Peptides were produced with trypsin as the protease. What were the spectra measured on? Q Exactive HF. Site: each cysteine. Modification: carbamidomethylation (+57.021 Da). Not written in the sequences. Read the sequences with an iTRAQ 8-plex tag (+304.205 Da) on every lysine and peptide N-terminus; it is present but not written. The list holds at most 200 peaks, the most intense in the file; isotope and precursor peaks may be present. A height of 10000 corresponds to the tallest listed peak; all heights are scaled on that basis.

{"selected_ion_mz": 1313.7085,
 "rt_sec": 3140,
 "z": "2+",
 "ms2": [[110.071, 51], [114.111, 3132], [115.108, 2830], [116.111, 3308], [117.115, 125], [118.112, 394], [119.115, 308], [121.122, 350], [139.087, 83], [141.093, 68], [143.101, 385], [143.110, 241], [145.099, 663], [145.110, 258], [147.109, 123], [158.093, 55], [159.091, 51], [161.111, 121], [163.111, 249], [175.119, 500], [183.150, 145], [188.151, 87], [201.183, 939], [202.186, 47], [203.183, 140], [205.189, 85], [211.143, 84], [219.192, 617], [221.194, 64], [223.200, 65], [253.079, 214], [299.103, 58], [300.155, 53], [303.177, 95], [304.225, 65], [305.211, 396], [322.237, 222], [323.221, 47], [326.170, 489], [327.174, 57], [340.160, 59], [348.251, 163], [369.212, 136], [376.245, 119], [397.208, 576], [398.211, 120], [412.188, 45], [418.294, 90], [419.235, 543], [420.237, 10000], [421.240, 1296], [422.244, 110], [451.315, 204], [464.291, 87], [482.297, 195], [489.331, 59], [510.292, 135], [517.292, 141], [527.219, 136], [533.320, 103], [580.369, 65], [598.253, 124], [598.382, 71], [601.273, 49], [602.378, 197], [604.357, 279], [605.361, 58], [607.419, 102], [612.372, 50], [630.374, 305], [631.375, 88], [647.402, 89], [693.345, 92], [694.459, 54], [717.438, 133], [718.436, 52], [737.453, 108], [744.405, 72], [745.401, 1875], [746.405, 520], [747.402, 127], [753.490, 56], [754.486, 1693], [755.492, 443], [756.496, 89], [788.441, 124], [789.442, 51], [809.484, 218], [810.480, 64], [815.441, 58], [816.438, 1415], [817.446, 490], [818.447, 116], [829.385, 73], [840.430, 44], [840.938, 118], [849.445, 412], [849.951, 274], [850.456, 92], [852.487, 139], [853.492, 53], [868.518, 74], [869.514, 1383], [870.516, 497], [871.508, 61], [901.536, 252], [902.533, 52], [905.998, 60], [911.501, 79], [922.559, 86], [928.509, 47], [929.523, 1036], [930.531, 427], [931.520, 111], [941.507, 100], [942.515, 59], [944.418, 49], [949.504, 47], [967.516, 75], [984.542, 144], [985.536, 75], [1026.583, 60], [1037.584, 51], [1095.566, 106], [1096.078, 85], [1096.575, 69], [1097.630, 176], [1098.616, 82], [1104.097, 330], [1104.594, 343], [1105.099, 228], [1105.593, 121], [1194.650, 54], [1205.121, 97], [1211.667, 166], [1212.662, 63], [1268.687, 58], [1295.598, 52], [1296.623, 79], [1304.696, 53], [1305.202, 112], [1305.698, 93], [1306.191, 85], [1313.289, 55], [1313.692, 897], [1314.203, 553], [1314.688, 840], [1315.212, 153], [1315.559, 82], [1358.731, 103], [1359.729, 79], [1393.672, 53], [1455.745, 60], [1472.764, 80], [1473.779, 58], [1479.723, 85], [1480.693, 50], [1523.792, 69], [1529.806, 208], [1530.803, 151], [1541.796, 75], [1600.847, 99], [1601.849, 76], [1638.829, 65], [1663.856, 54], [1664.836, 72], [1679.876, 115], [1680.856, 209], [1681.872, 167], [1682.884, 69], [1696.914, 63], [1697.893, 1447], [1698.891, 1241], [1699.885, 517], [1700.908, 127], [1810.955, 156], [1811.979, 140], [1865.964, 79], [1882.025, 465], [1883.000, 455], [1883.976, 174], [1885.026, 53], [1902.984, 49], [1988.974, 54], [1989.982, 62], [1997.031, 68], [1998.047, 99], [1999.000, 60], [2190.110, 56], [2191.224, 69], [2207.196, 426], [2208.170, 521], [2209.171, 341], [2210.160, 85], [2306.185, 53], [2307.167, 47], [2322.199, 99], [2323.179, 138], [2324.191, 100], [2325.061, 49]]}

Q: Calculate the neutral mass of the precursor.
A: M = (m/z − 1.00728) × 2 = 2625.402 Da.

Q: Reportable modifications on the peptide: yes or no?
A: The answer is no.

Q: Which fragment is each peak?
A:
| m/z | ion |
|---|---|
| 420.24 | b1 |
| 116.11 | tag reporter |
| 114.11 | tag reporter |
| 115.11 | tag reporter |
| 745.40 | b4 |
| 754.49 | y3 |
| 1697.89 | y12 |
| 816.44 | b5 |
| 869.51 | y4 |
| 421.24 | b1 isotope |
| 1698.89 | y12 isotope |
| 929.52 | b6 |
| 397.21 | int(PLDA) |
| 746.41 | b4 isotope |
| 1699.89 | y12 2nd isotope |
| 175.12 | y1 |
| 870.52 | y4 isotope |
| 817.45 | b5 isotope |
| 326.17 | int(PLD) |
| 1882.03 | y14 |
| 755.49 | y3 isotope |
| 930.53 | b6 isotope |
| 2207.20 | y17 |
| 849.45 | y12++ |
| 305.21 | whole tag |
| 118.11 | tag reporter |
| 121.12 | tag reporter |
| 1104.59 | y17++ isotope |
| 1104.10 | y17++ |
| 119.12 | tag reporter |
| 630.37 | b3 |
| 849.95 | y12++ isotope |
| 1105.10 | y17++ 2nd isotope |
| 1680.86 | y12-NH3 |
| 1529.81 | b12 |
| 602.38 | a3 |
| 1681.87 | y12-NH3 isotope |
| 1211.67 | y7 |
| 1810.96 | y13 |
| 1530.80 | b12 isotope |
| 183.15 | int(PL-CO) |
| 984.54 | y5 |
| 517.29 | b2 |
| 852.49 | y4-NH3 |
| 510.29 | int(PLDAL) |
| 747.40 | b4 2nd isotope |
| 117.12 | tag reporter |
| 788.44 | a5 |
| 1105.59 | y17++ 3rd isotope |
| 398.21 | int(PLDA) isotope |
| 840.94 | y12-NH3++ |
| 818.45 | b5 2nd isotope |
| 1679.88 | y12-H2O |
| 1305.20 | parent-NH3++ |
| 422.24 | b1 2nd isotope |
| 737.45 | y3-NH3 |
| 1095.57 | y17-NH3++ |
| 1358.73 | y8 |
| 607.42 | y2 |
| 941.51 | y14++ |
| 1998.05 | y15 isotope |
| 1600.85 | y11 |
| 1305.70 | parent-NH3++ isotope |
| 850.46 | y12++ 2nd isotope |
| 756.50 | y3 2nd isotope |
| 631.38 | b3 isotope |
| 1306.19 | parent-NH3++ 2nd isotope |
| 1096.08 | y17-NH3++ isotope |
| 211.14 | int(PL) |
| 1472.76 | y9 |
| 1359.73 | y8 isotope |
| 911.50 | b6-H2O |
| 1601.85 | y11 isotope |
| 967.52 | y5-NH3 |
| 1682.88 | y12-NH3 2nd isotope |
| 1096.58 | y17-NH3++ 2nd isotope |
| 1997.03 | y15 |
| 1212.66 | y7 isotope |
| 1026.58 | b7 |
| 906.00 | y13++ |
| 1455.75 | y9-NH3 |
| 340.16 | int(PAGN) |
| 1268.69 | b10 |
| 1473.78 | y9 isotope |
| 327.17 | int(PLD) isotope |
| 158.09 | y1-NH3 |
| 1194.65 | y7-NH3 |
| 853.49 | y4-NH3 isotope |
| 1304.70 | parent-H2O++ |
| 300.16 | int(LDA) |
| 789.44 | a5 isotope |
| 612.37 | b3-H2O |
| 601.27 | int(PAGNFN) |

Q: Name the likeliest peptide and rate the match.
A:
  DPLDALPAGNFNLDDFKR (0.99)

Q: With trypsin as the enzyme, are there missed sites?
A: Yes, 1: after K17.